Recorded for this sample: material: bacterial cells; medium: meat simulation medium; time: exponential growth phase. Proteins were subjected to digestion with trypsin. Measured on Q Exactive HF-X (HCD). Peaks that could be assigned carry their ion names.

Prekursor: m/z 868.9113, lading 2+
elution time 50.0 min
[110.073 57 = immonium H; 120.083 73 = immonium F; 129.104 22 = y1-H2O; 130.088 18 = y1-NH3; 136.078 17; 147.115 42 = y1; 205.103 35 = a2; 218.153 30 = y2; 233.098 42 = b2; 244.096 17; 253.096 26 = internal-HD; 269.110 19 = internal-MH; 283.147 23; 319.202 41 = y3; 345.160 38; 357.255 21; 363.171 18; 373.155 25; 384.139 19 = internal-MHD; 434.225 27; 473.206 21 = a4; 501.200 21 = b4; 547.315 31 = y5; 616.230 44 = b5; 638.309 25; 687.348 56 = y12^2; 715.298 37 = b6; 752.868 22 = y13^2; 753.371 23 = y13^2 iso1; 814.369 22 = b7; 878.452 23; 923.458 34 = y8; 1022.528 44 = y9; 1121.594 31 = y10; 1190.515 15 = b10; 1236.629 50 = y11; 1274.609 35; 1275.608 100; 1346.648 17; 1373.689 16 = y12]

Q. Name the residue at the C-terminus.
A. That is lysine (K).

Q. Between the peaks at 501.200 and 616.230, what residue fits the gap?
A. The spacing of 115.030 matches aspartate (D), whose residue mass is 115.027.

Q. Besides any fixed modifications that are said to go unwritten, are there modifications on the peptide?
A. The answer is no.

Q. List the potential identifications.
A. TMMHDVVNFDLDTAK
How sure: 99%